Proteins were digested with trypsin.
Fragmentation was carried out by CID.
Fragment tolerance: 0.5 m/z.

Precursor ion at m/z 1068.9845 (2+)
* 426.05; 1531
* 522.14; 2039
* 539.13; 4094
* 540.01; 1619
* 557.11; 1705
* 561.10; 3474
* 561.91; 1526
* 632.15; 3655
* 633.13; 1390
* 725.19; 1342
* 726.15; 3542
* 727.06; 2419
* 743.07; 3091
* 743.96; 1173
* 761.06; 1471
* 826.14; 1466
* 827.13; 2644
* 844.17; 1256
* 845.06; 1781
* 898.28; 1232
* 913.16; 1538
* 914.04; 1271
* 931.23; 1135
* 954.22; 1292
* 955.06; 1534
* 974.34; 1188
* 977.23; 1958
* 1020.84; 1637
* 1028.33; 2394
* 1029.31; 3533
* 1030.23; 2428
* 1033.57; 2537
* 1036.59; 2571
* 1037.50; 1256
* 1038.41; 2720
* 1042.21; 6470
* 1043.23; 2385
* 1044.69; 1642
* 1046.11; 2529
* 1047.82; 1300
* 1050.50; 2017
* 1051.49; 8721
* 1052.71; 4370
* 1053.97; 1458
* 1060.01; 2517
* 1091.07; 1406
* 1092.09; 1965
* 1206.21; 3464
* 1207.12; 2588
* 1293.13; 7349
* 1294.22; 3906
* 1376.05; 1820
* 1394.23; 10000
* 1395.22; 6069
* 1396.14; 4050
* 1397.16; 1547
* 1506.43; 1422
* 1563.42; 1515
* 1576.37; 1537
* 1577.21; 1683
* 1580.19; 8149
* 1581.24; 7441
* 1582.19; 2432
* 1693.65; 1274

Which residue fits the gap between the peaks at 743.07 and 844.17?
For a gap of 101.10, the match is threonine (T), with residue mass 101.05.

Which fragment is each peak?
y5 = 561.10, y6 = 632.15, y7 = 761.06, y9 = 977.23, y10 = 1091.07, y11 = 1206.21, y12 = 1293.13, y13 = 1394.23, y14 = 1580.19, y15 = 1693.65, y17 2+ = 954.22, b5 = 557.11, b6 = 743.07, b7 = 844.17, b8 = 931.23, b9 = 1046.11, b14 = 1576.37, y14-NH3 = 1563.42, b4-H2O = 426.05, b5-H2O = 539.13, b6-H2O = 725.19, b6-NH3 = 726.15, b7-H2O = 826.14, b7-NH3 = 827.13, b8-H2O = 913.16, precursor-H2O 2+ = 1060.01, y5 13C = 561.91, y6 13C = 633.13, b6 13C = 743.96, y11 13C = 1207.12, y12 13C = 1294.22, y13 13C = 1395.22, b14 13C = 1577.21, y14 13C = 1581.24

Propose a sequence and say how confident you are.
DNLTLWTSDNTDEAGDEIK
Certainty: 99%

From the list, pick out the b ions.
b5, b6, b7, b8, b9 and b14.